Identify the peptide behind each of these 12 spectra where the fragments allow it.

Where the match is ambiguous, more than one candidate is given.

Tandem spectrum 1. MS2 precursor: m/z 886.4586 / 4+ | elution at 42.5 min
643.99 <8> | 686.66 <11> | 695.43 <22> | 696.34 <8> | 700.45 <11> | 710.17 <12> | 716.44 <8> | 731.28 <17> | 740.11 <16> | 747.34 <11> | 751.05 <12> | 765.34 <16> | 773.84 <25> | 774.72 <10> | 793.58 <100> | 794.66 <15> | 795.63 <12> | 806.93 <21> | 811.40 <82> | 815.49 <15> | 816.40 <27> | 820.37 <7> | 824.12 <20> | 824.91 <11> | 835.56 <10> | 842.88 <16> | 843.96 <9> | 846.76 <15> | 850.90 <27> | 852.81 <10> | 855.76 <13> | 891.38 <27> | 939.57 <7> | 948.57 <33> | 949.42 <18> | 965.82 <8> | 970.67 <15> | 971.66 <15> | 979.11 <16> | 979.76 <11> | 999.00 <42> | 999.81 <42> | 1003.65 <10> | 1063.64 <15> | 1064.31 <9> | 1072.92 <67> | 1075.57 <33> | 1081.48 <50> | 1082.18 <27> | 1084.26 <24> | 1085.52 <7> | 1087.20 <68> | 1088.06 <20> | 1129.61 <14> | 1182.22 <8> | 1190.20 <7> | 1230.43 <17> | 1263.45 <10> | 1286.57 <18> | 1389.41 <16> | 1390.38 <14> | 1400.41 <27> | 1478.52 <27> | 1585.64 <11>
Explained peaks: y11^2 695.43 | y13 +PV 1585.64 | y13^2 793.58 | y15^2 +PV 891.38 | y16^2 +N 948.57 | y17^2 +T 999.00 | y18^2 +M(+15.99) 1072.92 | y21^2 +SDL 1230.43 | y21^3 820.37 | y29^3 1087.20 | b12^2 643.99 | b13^2 +L 700.45 | b14^2 +M(+15.99) 773.84 | b18^2 979.76 | y16-18^2 939.57 | b18-18^2 970.67 | b15-18^2 or a7 815.49 | b12 or y22^2 1286.57
Interpretation: (+57.02)-LIPHNPNAGLSDLM(+15.99)TNPVPVPEVQEKFQEQK [doubtful]; or LIPH(+57.02)NPNAGLSDLM(+15.99)TNPVPVPEVQEKFQEQK [doubtful]
Neutral mass: 3541.805 Da

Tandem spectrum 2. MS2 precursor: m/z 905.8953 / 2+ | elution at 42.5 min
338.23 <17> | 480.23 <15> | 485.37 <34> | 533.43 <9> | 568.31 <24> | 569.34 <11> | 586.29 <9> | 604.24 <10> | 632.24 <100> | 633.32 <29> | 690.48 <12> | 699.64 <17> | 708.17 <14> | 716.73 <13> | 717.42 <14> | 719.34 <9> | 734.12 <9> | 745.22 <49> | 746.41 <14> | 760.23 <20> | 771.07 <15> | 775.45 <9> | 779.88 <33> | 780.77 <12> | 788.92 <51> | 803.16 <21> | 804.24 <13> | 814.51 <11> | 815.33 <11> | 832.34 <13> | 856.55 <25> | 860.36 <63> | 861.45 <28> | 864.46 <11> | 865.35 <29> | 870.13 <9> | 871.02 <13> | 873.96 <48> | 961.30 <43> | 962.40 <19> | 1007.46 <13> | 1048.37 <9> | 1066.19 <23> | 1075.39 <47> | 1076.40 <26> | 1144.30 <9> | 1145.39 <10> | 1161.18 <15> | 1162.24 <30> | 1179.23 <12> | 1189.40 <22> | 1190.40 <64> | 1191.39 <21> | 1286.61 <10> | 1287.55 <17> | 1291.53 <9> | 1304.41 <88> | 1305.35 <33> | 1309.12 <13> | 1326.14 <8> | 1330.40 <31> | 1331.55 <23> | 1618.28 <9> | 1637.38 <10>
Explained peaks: y2 +YR 338.23 | y3 +F 485.37 | y4 +M(+15.99) 632.24 | y5 +I 745.22 | y6 +D 860.36 | y7 +T 961.30 | y8 +N 1075.39 | y9 +N(+0.98) 1190.40 | y10 +N 1304.41 | y11^2 +Q 716.73 | y12^2 +S 760.23 | y13^2 +G 788.92 | b10 1066.19 | b11 +I 1179.23 | y13-18^2 779.88 | b6-17 604.24 | b8-18 832.34 | b10-18 1048.37 | b11-17 1162.24 | y4+i 633.32 | y5+i 746.41 | y6+i 861.45 | y7+i 962.40 | y8+i 1076.40 | y9+i 1191.39 | y10+i 1305.35
Interpretation: SFGSQNN(+0.98)NTDIM(+15.99)FYR [leaning]; or SFGSQN(+0.98)NNTDIM(+15.99)FYR [doubtful]; or SFGSQNNN(+0.98)TDIM(+15.99)FYR [doubtful]
Neutral mass: 1809.776 Da

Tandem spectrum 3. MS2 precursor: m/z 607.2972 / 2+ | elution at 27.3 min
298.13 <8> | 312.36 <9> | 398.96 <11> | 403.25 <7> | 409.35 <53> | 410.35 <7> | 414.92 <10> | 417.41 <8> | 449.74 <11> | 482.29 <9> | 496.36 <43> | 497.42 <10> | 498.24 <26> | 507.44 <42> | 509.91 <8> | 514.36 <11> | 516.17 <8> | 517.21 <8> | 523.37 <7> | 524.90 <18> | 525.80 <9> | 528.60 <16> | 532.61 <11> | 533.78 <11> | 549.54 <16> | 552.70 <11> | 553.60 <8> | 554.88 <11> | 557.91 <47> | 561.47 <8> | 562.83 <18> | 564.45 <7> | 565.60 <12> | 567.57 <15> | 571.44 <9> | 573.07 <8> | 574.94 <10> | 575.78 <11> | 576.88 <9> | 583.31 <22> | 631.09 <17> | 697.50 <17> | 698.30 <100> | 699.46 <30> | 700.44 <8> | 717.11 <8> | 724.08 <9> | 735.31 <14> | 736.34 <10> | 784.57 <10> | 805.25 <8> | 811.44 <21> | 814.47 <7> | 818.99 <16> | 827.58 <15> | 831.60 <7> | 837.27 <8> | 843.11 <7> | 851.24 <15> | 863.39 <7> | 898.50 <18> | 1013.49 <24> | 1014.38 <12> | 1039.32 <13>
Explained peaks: y3 +PHR 409.35 | y4 +S 496.36 | y5 +S 583.31 | y6 +D 698.30 | y7 +L 811.44 | y8 +S 898.50 | y8^2 449.74 | y9 +N(+0.98) 1013.49 | y9^2 507.44 | y10^2 +T 557.91 | b4 403.25 | b5 +L 516.17 | b8 +DSS 805.25 | b3-18 298.13 | b5-18 498.24 | y3+i 410.35 | y4+i 497.42 | y6+i 699.46 | y9+i 1014.38
Interpretation: VTN(+0.98)SLDSSPHR [confident]
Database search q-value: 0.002
Neutral mass: 1212.580 Da
Residues whose order the peaks leave open: P9-R11

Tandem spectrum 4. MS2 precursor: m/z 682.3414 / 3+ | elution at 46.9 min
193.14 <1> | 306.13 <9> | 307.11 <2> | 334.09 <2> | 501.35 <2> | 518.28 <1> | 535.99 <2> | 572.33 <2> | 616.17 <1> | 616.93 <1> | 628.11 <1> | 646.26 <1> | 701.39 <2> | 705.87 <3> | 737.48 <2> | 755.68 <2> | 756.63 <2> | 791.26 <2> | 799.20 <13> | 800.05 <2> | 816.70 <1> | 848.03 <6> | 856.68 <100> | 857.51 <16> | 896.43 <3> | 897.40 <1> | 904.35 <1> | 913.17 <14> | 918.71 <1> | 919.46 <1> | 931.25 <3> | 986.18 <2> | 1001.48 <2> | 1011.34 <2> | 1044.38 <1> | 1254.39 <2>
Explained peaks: y4 572.33 | y7 +DDE 931.25 | y8 +L 1044.38 | y11^2 +RPL 705.87 | y12^2 +V 755.68 | y14^2 +DS 856.68 | y15^2 +L 913.17 | b2 +(+57.02)-YL 334.09 | b8 1001.48 | b12^2 737.48 | a2 306.13 | y6-17 or y13^2 799.20
Interpretation: (+57.02)-YLDSVRPLLDDEAYYR [leaning]
Neutral mass: 2044.002 Da

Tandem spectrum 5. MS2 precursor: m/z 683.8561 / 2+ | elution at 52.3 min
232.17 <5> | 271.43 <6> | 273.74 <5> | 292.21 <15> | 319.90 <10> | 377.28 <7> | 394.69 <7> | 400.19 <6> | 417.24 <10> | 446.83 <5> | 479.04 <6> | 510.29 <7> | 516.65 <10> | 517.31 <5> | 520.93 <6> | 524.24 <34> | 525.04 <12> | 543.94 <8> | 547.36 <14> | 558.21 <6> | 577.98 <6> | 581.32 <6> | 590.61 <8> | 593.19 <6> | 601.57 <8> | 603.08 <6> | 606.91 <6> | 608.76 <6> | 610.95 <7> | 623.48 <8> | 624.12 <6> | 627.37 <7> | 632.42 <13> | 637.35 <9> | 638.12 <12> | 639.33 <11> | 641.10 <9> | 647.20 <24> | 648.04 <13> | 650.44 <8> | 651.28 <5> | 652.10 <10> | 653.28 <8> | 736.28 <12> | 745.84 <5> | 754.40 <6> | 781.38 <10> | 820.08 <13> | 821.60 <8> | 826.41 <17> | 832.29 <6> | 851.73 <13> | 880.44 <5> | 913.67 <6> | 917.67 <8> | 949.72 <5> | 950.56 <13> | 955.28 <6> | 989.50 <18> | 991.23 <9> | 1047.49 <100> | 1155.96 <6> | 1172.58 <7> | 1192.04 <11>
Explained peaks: y6 736.28 | y9 +PLT 1047.49 | y9^2 524.24 | a2 292.21 | b3 or y3 417.24 | y8 or b8 950.56
Interpretation: (+57.02)-DFPLTGYVELR [doubtful]
Neutral mass: 1365.698 Da

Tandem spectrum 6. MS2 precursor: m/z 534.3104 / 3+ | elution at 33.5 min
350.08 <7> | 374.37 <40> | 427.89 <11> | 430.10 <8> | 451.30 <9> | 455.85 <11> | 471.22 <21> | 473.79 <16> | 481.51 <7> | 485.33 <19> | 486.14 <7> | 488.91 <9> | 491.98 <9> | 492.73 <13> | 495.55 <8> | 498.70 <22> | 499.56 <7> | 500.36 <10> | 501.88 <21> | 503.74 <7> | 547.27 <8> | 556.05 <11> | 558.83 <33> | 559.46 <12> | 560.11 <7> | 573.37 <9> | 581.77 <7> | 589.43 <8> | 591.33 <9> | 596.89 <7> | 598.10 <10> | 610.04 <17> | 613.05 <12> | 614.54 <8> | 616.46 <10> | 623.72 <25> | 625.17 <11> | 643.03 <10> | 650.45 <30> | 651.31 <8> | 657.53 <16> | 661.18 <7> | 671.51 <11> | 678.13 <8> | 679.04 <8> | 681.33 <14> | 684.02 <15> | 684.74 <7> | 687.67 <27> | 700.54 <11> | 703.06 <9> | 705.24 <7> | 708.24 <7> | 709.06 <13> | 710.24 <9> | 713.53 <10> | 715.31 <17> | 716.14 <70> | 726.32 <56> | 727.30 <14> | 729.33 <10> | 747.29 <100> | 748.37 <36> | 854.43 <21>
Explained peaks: y5 650.45 | y6 +P 747.29 | y10^2 558.83 | y12^2 +KE 687.67 | y13^2 +G 716.14 | b7 726.32 | b8 +K 854.43 | b8^2 427.89 | y6-18 729.33 | b7-18 708.24 | y3 or y6^2 374.37 | y5+i 651.31 | b7+i 727.30 | y6+i 748.37
Interpretation: (+57.02)-LGKEAGLKPFEQVK [leaning]
Neutral mass: 1599.909 Da

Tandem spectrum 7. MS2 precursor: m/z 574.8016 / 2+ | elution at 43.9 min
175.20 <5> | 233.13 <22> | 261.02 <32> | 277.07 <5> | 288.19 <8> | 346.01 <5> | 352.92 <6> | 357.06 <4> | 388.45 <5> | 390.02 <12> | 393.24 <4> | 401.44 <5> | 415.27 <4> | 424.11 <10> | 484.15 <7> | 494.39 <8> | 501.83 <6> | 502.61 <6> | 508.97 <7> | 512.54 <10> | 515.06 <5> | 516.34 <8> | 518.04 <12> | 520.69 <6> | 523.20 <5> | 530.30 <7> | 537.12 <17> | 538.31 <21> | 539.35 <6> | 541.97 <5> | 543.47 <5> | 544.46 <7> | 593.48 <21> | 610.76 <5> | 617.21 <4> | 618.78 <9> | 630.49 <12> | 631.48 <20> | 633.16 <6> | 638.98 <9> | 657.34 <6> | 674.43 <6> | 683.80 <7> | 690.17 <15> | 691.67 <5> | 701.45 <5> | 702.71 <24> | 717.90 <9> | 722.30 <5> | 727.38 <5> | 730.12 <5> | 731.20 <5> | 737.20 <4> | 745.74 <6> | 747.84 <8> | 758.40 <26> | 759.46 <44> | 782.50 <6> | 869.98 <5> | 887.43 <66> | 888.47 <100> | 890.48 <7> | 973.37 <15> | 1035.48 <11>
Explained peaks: y1 +R 175.20 | y2 +L 288.19 | y3 +I 401.44 | y4 +D 516.34 | y5 +N(+0.98) 631.48 | y7 +GA 759.46 | y8 +E 888.47 | y9 +F 1035.48 | b2 +IF 261.02 | b3 +E 390.02 | b6 +GAN(+0.98) 633.16 | b7-17 731.20 | a2 233.13 | b5 or y9^2 518.04
Interpretation: IFEGAN(+0.98)DILR [fairly confident]
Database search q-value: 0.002
Neutral mass: 1147.589 Da
Residues whose order the peaks leave open: G4-A5

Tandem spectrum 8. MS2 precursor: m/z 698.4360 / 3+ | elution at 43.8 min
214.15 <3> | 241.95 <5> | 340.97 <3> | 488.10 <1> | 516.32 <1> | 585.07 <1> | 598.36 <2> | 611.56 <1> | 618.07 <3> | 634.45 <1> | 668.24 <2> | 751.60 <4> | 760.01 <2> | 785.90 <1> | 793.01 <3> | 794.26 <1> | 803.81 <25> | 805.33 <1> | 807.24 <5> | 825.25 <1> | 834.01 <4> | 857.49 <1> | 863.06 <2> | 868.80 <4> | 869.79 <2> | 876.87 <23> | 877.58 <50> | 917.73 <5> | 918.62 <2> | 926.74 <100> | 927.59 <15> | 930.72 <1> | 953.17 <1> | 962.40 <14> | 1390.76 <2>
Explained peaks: y12 1390.76 | y14^2 +SQ 803.81 | y15^2 +F 876.87 | y16^2 +V 926.74 | y16^3 618.07 | y17^2 +A 962.40 | b3 +(+57.02)-LAV 340.97 | y7-18 807.24 | a2 214.15
Interpretation: (+57.02)-LAVFSQPIINKVKPQLLK [leaning]
Neutral mass: 2092.286 Da

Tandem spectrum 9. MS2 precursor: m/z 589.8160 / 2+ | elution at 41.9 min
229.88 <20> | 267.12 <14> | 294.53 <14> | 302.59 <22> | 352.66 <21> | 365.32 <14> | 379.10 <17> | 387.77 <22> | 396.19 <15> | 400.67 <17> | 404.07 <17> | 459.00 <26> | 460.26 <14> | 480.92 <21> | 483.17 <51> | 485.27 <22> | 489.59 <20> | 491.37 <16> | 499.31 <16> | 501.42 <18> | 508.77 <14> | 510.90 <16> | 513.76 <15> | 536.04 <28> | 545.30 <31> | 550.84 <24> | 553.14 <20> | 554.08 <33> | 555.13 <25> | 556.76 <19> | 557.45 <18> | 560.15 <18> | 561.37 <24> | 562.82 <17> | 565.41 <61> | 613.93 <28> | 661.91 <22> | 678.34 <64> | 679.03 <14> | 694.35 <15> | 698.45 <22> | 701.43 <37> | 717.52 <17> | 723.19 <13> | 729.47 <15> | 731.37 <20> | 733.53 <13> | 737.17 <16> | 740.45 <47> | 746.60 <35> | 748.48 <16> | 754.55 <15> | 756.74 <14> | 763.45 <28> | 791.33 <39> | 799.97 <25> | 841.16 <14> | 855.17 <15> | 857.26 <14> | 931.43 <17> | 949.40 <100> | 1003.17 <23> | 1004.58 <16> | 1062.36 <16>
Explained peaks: y3 +GFR 379.10 | y5 +GE 565.41 | y6 +L 678.34 | y7 +L 791.33 | y7^2 396.19 | y9 +GT 949.40 | y10^2 +A 510.90 | b2 +(+57.02)-TA 229.88 | b9 857.26 | b10 +F 1004.58 | y9-18 931.43 | b5-18 483.17
Interpretation: (+57.02)-TAGTLLGEGFR [fairly confident]
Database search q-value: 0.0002
Neutral mass: 1177.617 Da
Residues whose order the peaks leave open: G3-T4, G7-E8

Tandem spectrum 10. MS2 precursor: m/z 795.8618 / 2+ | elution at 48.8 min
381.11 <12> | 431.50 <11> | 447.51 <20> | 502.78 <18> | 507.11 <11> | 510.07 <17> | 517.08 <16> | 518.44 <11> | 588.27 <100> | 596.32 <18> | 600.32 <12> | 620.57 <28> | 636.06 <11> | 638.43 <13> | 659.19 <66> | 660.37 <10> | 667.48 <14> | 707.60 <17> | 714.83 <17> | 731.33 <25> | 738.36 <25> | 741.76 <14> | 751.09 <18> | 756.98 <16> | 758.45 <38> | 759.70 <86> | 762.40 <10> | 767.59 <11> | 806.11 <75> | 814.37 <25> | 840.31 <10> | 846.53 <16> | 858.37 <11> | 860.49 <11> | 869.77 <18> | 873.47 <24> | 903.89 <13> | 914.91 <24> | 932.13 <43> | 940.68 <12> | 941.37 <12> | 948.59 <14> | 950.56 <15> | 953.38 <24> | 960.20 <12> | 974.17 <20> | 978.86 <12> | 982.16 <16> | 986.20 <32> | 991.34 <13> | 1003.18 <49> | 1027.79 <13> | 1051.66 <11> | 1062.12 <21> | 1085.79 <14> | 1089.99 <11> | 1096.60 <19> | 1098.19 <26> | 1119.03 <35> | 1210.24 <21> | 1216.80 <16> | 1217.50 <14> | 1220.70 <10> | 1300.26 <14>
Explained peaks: y5 588.27 | y6 +A 659.19 | y7 +F 806.11 | y8 +F 953.38 | y10 +EQ 1210.24 | b2 +(+57.02)-C(+57.02)Y 381.11 | b3 +E 510.07 | b6 +QFF 932.13 | b7 +A 1003.18 | b7-17 986.20 | y6+i 660.37
Interpretation: (+57.02)-C(+57.02)YEQFFAPIC(+57.02)AK [leaning]
Neutral mass: 1589.709 Da

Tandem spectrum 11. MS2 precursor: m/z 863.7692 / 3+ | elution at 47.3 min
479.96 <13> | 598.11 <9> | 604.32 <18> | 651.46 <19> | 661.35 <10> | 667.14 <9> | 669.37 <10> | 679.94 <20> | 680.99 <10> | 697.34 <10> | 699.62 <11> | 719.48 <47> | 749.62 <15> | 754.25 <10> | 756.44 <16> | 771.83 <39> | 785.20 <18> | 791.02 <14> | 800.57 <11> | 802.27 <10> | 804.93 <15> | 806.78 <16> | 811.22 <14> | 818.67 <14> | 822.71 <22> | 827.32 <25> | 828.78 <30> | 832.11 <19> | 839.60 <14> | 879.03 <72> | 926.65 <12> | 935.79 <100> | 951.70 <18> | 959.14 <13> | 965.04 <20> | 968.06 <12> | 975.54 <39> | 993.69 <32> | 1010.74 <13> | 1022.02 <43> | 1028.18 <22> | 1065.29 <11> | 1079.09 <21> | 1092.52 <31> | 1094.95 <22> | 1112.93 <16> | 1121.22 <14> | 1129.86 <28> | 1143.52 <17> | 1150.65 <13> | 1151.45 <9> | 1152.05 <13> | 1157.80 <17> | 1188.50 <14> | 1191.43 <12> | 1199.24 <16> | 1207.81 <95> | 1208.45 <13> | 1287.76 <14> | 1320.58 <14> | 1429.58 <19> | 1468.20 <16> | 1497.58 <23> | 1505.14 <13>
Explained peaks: no assignments
Interpretation: no peptide assigned
Neutral mass: 2588.286 Da

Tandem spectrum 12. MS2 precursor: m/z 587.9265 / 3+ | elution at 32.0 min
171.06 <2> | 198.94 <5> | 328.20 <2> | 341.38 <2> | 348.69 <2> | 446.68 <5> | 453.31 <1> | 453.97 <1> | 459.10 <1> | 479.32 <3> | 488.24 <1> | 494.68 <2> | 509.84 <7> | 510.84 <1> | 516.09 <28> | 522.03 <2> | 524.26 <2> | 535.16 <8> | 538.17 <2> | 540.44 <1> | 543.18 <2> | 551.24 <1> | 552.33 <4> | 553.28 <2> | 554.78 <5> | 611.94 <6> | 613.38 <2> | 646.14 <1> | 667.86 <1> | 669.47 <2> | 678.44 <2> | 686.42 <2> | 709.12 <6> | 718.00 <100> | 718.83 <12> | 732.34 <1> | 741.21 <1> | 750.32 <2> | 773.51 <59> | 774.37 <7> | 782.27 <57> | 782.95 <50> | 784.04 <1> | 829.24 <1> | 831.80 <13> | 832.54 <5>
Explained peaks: y9^2 538.17 | y10^2 +M(+15.99) 611.94 | y11^3 +D 446.68 | y12^2 +P 718.00 | y13^2 +E 782.27 | y14^2 +V 831.80 | b3 +VVE 328.20 | y4-18 535.16 | y13-18^2 773.51 | y13-18^3 or b10-18^2 516.09
Interpretation: VVEPDM(+15.99)SAGFC(+57.02)PDH(+57.02)K [leaning]
Neutral mass: 1760.758 Da

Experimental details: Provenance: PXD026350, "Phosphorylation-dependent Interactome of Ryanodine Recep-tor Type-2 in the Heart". organism=Mus musculus. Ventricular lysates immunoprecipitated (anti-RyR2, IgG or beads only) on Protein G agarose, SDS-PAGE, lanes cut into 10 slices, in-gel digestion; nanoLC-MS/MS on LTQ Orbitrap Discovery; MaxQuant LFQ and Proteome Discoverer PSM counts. Sample conditions: material: heart ventricle lysate. Enzymatic digestion was performed using trypsin. The mass spectrometer used was LTQ Orbitrap Discovery, with CID as the fragmentation method. MS2 resolution: low (0.5 m/z tolerance).